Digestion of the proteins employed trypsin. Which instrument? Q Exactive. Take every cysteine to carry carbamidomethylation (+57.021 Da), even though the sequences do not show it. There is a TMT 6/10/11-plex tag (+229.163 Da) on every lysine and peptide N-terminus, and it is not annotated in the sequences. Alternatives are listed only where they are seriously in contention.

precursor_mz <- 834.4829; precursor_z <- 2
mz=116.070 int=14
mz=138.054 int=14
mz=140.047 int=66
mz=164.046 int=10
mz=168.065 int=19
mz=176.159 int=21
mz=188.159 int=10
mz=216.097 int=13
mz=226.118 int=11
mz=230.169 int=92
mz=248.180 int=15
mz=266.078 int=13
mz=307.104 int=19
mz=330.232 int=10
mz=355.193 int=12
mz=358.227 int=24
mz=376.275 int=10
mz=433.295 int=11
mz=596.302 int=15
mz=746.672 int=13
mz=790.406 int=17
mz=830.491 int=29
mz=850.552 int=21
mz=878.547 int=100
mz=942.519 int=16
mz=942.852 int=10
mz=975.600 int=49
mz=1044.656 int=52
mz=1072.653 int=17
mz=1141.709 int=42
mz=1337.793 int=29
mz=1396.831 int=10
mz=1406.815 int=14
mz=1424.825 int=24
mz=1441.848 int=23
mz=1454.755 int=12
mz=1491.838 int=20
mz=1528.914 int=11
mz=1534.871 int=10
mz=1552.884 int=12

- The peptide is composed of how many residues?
  The peptide has 11 residues.

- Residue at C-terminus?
  It is proline (P).

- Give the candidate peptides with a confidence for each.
  #1 QYKPPPPASQP [99%]

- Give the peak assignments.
  m/z 116.070: y1
m/z 226.118: y2-H2O
m/z 230.169: intact tag
m/z 330.232: a1
m/z 358.227: b1
m/z 596.302: y6
m/z 790.406: y8
m/z 850.552: a3
m/z 878.547: b3
m/z 975.600: b4
m/z 1044.656: a5
m/z 1072.653: b5
m/z 1337.793: b8
m/z 1396.831: a9
m/z 1406.815: b9-H2O
m/z 1424.825: b9
m/z 1534.871: b10-H2O
m/z 1552.884: b10

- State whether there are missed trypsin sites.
  Zero missed sites.

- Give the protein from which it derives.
  Ig-like domain-containing protein (NEMVEDRAFT_v1g240549, A7RTE3), residues 872 to 882.